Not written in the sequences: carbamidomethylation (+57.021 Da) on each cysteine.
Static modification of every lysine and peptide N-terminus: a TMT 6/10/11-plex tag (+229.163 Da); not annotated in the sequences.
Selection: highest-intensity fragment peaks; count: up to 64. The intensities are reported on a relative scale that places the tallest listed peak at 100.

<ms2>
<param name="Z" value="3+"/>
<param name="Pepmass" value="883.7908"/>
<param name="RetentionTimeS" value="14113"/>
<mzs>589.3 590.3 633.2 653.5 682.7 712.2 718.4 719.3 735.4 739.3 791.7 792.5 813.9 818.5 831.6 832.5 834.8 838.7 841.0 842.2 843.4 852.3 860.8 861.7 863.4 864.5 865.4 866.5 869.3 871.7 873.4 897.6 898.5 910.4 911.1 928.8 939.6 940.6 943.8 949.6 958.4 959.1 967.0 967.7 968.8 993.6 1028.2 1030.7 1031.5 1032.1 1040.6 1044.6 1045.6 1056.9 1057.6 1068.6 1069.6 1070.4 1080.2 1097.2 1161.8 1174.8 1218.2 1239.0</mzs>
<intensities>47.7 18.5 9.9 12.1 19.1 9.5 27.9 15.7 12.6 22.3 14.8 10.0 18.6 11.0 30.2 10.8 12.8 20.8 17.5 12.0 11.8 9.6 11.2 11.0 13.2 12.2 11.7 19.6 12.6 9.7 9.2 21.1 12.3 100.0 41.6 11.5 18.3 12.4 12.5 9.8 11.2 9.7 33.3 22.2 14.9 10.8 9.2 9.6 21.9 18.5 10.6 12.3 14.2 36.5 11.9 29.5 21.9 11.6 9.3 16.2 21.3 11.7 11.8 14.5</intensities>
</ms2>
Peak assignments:
- b15++, 910.4
- y5, 589.3
- b16++, 967.0
- y7, 831.6
- b8, 1068.6
- y6, 718.4
- b8 13C, 1069.6
- b11++, 682.7
- y5 13C, 590.3
- b7, 939.6
- y6 13C, 719.3
- y14++, 791.7
- b5, 735.4
- b7 13C, 940.6
- y9, 1044.6
- y18++, 993.6
- y7 13C, 832.5
Sequence: SM(+15.99)VTAGFEPVVIENVLEGDELR 90%
Molecular formula: C113[13C]4H190N27[15N]O39S
Error: -2.4 ppm
Protein match: O-phosphoseryl-tRNA(Sec) selenium transferase (Sepsecs, A6IJH3)
Position in protein: 178-199
Protein's organism: Rattus norvegicus
Neutral mass: 2648.351 Da
Order not fixed by the main ion series: S1-T4, G6-F7, P9-V11, I12-E13, N14-V15, G18-R22

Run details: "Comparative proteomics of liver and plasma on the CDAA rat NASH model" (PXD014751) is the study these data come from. Taxonomy: Rattus norvegicus. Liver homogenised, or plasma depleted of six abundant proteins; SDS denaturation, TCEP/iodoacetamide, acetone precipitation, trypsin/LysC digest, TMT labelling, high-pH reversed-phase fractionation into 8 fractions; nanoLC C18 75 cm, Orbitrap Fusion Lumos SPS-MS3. Experimental condition: strain: Han Wistar (RjHan:WI); time: 12 weeks on diet; diet: CDAA and CSAA animals mixed in one TMT plex. Proteolysis: trypsin. The spectra come from Orbitrap Fusion Lumos, and fragmentation was by CID. Fragments were measured at unit resolution, so match them within 0.5 m/z.